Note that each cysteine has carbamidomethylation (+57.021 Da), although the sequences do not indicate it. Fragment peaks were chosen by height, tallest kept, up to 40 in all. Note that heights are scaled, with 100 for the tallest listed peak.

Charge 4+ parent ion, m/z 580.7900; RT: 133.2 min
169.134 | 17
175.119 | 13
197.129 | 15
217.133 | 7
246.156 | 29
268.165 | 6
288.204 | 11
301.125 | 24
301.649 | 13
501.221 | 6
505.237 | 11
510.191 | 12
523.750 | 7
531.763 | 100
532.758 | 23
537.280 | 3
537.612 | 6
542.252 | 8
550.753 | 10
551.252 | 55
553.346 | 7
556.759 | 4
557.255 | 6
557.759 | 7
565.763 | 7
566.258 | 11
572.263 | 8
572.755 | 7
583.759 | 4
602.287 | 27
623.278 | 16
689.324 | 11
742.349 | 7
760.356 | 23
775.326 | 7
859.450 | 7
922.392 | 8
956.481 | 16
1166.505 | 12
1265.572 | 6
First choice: NEEHIPDSPFVVPVASPSGDAR - very likely
Elemental formula: C101H154N28O35 | Calculated monoisotopic mass: 2319.1131 Da | Mass error: +7.6 ppm | Share of listed intensity explained: 38% | Bonds covered: 12 of 21 | Species: Homo sapiens | Observed mass: 2319.131 Da | Residues whose order the peaks leave open: N1-H4, P6-S8, P9-F10, P13-V14, S18-D20
Fragment assignments: y1 175.119; y2 246.156; y5 505.237; y6 602.287; y6^2 301.649; y7 689.324; y8 760.356; y10 956.481; b4 510.191; b5 623.278; b8 922.392; b10 1166.505; b10^2 583.759; b11 1265.572; y8-18 742.349; b9-18^2 501.221; int. PVA 268.165

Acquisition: The sample analysed here came from Homo sapiens. Experimental condition: material: saphenous vein tissue; clinical group: normal saphenous vein; extract: 4 M guanidine hydrochloride extract. Which fragmentation method? HCD.